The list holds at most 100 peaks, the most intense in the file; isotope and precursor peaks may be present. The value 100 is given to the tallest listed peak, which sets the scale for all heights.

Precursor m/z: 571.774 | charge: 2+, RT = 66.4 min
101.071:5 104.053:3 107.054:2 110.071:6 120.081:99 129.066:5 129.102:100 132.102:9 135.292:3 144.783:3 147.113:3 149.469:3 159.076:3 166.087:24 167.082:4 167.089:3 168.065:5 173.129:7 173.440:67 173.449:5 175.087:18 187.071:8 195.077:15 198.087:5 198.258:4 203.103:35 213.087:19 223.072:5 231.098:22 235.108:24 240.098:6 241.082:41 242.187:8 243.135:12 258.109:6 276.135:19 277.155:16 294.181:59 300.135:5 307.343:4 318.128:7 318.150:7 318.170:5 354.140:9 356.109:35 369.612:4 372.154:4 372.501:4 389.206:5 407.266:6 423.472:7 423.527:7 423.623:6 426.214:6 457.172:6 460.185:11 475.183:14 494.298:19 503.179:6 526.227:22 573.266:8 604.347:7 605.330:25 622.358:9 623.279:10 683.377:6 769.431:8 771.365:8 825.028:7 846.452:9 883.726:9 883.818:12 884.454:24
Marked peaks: y1+ +F = 166.087, y2+ +K = 294.181, y3+ +L = 407.266, y4+ +S = 494.298, y5+ +Q = 622.358, y6+ +F = 769.431, y7+ +D = 884.454, y2-NH3+ = 277.155, y5-H2O+ = 604.347, y5-NH3+ = 605.330, b2-H2O+ = 241.082, b3-H2O+ = 356.109, b4-H2O+ = 503.179, a2+ = 231.098, imm Q = 101.071, imm F = 120.081, y1+ M+1 = 167.089
Interpretation: EEDFQSLKF (confidence 99%)
Modified residues: none; Monoisotopic mass: 1141.5292 Da; Intensity explained: 40%; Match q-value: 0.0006; Protein match: Spindle assembly abnormal protein 6 homolog (SASS6, Q6UVJ0); Position in protein: 64-72; Species: Homo sapiens; Neutral mass: 1141.533 Da; Stretches of unproven order: none

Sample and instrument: Sample origin: Homo sapiens. Keep in mind that nobody digested this sample with a protease before measuring it. Measured on Orbitrap Fusion.